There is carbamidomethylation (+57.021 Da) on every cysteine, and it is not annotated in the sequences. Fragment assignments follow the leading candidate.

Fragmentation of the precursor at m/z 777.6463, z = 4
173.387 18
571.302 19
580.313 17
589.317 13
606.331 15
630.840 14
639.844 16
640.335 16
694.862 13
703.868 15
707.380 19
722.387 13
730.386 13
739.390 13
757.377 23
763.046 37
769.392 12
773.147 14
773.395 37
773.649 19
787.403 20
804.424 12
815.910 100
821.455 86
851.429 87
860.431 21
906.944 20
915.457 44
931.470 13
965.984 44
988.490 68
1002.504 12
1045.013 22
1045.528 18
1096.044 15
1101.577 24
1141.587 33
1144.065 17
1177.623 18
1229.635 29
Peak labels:
- 860.431: y8
- 931.470: y9 +A
- 988.490: y10 +G
- 1101.577: y11 +L
- 1229.635: y13 +GA
- 707.380: y15++ +AL
- 787.403: y16++ +C
- 815.910: y17++ +G
- 851.429: y18++ +A
- 915.457: y19++ +Q
- 965.984: y20++ +T
- 1045.013: y22++ +SA
- 1144.065: y24++ +PT
- 763.046: y24+++
- 722.387: b7
- 821.455: b8 +V
- 1177.623: b12
- 589.317: b12++
- 639.844: b13++ +T
- 703.868: b14++ +Q
- 739.390: b15++ +A
- 906.944: y19-NH3++
- 804.424: b8-NH3
- 580.313: b12-H2O++
- 630.840: b13-H2O++
- 694.862: b14-H2O++
- 730.386: b15-H2O++
- 773.147: precursor-H2O++++
- 773.395: precursor-NH3++++
- 606.331: internal PNPPTV
- 773.649: precursor-NH3++++ M+1
Proposed sequence: SKPNPPTVPTSATQAGCALGALGATM[Oxidation]SGHLAK, probability 0.90
Theoretical neutral mass: 3106.5540 Da; Explained intensity: 84%; Cleavages seen: 14 of 31; Source protein: Uncharacterized protein (FEAC_24340, A0A0D8FRA0); Taxon: Ferrimicrobium acidiphilum; Order not shown by the fragments: S1-T7, P9-T10, S11-A12, A18-L19, G20-A21, T25-K32

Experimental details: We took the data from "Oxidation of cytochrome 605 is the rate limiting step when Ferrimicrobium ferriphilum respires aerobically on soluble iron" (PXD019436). Sample from Ferrimicrobium acidiphilum DSM 19497. Conditions of this sample: run type: fraction series; strain: DSM 19497; material: cells; fraction: basic reverse phase fraction 04. Digestion of the proteins employed trypsin. Acquisition details: instrument Orbitrap Fusion, fragmentation HCD.